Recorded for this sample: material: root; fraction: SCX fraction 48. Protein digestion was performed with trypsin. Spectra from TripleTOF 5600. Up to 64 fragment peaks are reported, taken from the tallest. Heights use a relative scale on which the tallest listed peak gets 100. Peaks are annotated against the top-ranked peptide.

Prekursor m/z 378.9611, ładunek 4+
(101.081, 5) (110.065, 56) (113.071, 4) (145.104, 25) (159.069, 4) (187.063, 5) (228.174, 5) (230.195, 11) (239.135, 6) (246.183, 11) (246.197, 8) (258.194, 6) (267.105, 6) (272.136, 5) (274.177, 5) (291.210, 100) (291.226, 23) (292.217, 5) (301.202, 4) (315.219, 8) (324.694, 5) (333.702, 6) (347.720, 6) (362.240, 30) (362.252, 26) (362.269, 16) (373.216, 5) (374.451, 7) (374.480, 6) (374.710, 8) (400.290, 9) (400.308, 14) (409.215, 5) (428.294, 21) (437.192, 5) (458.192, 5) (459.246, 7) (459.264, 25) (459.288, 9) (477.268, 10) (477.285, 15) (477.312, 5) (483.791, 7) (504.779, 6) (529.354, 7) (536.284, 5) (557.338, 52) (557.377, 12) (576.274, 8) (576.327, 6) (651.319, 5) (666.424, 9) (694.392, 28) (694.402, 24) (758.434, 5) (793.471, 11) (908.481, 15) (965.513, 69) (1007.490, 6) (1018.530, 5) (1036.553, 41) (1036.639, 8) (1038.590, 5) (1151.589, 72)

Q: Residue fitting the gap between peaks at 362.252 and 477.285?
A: The gap is 115.033, which matches aspartate (D), residue mass 115.027.

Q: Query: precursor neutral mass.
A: 1511.815 Da, found by subtracting 1.00728 from the m/z and multiplying the difference by 4.

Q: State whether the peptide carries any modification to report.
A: Yes. Modification list: an iTRAQ 4-plex tag on the N-terminus and an iTRAQ 4-plex tag on K12.

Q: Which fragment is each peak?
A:
291.210 y1 +K(itraq4)
362.252 y2 +A
477.285 y3 +D
258.194 b1 +(itraq4)-I
315.219 b2 +G
428.294 b3 +I
557.338 b4 +E
694.402 b5 +H
793.471 b6 +V
908.481 b7 +D
965.513 b8 +G
1036.553 b9 +A
1151.589 b10 +D
459.264 y3-H2O
1018.530 b9-H2O
230.195 a1
400.308 a3
374.710 parent-NH3^4

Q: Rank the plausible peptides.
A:
1) (itraq4)-IGIEHVDGADAK(itraq4) - high, 99%

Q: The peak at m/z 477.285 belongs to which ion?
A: At m/z 477.285: y3, corresponding to the last 3 residues (DAK), charge 1+.

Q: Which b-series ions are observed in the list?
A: b1, b2, b3, b4, b5, b6, b7, b8, b9 and b10.

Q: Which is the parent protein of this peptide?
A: Uncharacterized protein (At3g57990, A0A384LI97), residues 230 to 241; it is shared, with other genes numbering 2.

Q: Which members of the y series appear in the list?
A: y1, y2 and y3.